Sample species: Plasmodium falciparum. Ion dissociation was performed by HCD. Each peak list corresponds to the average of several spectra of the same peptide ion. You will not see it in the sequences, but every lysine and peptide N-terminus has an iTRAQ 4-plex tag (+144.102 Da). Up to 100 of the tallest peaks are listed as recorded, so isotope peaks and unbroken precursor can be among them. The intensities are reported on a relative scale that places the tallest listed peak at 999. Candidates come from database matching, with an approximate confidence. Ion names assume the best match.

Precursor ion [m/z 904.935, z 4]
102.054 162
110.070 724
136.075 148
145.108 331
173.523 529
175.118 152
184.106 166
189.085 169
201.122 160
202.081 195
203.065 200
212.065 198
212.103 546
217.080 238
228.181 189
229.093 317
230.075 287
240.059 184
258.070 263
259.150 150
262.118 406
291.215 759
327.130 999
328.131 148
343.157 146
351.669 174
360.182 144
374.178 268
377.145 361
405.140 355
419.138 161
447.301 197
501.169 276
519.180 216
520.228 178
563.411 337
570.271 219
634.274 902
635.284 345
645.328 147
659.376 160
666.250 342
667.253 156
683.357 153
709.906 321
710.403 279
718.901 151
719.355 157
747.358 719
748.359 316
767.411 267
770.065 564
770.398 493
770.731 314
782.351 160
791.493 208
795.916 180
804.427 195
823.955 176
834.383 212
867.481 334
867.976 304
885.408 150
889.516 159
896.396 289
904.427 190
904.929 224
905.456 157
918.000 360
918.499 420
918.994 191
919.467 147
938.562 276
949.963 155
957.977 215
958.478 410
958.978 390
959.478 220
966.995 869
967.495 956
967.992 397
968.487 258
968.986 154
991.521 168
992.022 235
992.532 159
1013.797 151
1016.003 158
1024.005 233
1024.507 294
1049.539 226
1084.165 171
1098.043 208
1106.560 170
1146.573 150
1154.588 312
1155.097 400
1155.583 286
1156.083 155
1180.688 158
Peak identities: {"291.215": "y1 +K", "563.411": "y2 +K", "791.493": "y4 +NN", "938.562": "y5 +F", "1180.688": "y7 +EL", "659.376": "y8++ +H", "709.906": "y9++ +T", "767.411": "y10++ +D", "823.955": "y11++ +I", "867.481": "y12++ +S", "918.000": "y13++ +T", "991.521": "y14++ +F", "1154.588": "y17++ +PND", "770.065": "y17+++", "259.150": "b1 +N", "520.228": "b3 +M[Oxidation]N", "634.274": "b4 +N", "747.358": "b5 +I", "834.383": "b6 +S", "570.271": "b4-CH4SO", "683.357": "b5-CH4SO", "770.398": "b6-CH4SO", "885.408": "b7-CH4SO", "719.355": "a5", "904.929": "parent++++", "327.130": "internal-PND", "377.145": "internal-NDF", "419.138": "internal-SDTD", "102.054": "E immonium", "110.070": "H immonium", "145.108": "whole tag", "328.131": "internal-PND iso1", "635.284": "b4 iso1", "710.403": "y9++ iso1", "748.359": "b5 iso1", "867.976": "y12++ iso1", "918.499": "y13++ iso1", "918.994": "y13++ iso2", "992.022": "y14++ iso1", "992.532": "y14++ iso2", "1155.097": "y17++ iso1", "1155.583": "y17++ iso2", "1156.083": "y17++ iso3"}
Ranked matches: {"NM[Oxidation]NNISDTDGSPNDFTSIDTHELFNNKK": "near certain, 99%"}
Backbone bonds with an ion: 18 of 27